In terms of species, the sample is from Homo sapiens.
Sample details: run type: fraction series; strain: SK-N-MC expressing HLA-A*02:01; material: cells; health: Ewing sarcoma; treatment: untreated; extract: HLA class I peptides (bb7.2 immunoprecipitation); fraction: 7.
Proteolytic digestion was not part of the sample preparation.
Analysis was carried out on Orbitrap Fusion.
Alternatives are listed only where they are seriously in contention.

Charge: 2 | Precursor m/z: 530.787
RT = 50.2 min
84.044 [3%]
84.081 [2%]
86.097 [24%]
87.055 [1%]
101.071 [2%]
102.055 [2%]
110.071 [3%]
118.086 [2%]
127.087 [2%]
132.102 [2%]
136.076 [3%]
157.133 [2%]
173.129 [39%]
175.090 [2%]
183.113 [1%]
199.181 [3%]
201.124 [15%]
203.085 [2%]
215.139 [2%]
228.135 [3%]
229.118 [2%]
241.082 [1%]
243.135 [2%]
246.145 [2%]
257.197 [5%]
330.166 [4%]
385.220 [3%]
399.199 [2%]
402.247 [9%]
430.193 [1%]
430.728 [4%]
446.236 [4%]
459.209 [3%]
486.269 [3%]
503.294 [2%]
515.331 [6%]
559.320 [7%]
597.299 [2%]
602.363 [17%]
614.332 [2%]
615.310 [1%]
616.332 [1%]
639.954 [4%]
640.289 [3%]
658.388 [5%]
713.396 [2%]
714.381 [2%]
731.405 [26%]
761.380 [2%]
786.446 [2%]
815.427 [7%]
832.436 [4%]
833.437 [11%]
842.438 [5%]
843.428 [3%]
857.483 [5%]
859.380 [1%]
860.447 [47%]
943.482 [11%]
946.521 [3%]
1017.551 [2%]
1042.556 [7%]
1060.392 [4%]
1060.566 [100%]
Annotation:
84.044  immonium E-H2O
86.097  immonium L/I
101.071  immonium Q
102.055  immonium E
118.086  y(1)
173.129  a(2)
183.113  b(2)-H2O
201.124  b(2)
215.139  LE-CO internal
228.135  y(2)-H2O
229.118  y(2)-NH3
243.135  LE internal
246.145  y(2)
330.166  b(3)
385.220  y(3)-NH3
402.247  y(3)
430.728  y(7)++
459.209  b(4)
486.269  ESIR internal
515.331  y(4)
602.363  y(5)
713.396  y(6)-H2O
714.381  y(6)-NH3
731.405  y(6)
815.427  b(7)
842.438  y(7)-H2O
843.428  y(7)-NH3
860.447  y(7)
943.482  b(8)
1060.566  prec
Putative peptide: SLEESIRQV [confident, 99%]
Bonds covered: 7 of 8
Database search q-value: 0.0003
Organism: Homo sapiens
Observed mass: 1059.559 Da